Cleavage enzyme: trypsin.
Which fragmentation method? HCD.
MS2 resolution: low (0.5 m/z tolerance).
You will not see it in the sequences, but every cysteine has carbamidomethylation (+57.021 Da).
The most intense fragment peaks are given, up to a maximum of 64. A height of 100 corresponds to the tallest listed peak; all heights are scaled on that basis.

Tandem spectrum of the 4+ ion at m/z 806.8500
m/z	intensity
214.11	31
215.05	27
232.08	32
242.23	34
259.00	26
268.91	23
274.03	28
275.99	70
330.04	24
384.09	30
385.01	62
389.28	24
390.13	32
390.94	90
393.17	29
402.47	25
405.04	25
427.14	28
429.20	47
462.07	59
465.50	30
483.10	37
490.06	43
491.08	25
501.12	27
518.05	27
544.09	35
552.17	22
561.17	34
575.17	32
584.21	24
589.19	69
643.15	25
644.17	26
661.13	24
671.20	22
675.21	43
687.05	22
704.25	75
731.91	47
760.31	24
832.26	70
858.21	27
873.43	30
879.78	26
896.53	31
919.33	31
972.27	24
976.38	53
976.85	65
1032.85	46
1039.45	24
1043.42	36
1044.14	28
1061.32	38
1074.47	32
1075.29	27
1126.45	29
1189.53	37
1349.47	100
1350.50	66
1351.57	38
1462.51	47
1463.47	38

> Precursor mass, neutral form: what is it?
M = (m/z − 1.00728) × 4 = 3223.371 Da.

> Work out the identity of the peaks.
[(429.20, "y4"), (589.19, "y5 +C"), (704.25, "y6 +D"), (1074.47, "y9 +ELK"), (1189.53, "y10 +D"), (1349.47, "y11 +C"), (675.21, "y11++"), (1462.51, "y12 +I"), (731.91, "y12++"), (896.53, "y15++ +DDV"), (976.85, "y16++ +C"), (1032.85, "y17++ +L"), (760.31, "y19+++ +NV"), (501.12, "b4"), (661.13, "b5 +C"), (1061.32, "b9"), (384.09, "b3-H2O"), (643.15, "b5-H2O"), (644.17, "b5-NH3"), (214.11, "a2"), (832.26, "y7 or b14++"), (1075.29, "y9 isotope"), (1350.50, "y11 isotope"), (1463.47, "y12 isotope")]

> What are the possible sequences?
QICVCDNGNVLCDDVICDELKDCPNAK (prob. 0.99)

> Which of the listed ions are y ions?
y4, y5, y6, y9, y10, y11, y12, y15, y16, y17 and y19.

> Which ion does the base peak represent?
The peak at m/z 1349.47 belongs to y11, i.e. the last 11 residues (CDELKDCPNAK), charge 1+.

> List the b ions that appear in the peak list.
b4, b5 and b9.

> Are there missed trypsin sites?
The number of missed sites is 1: after K21.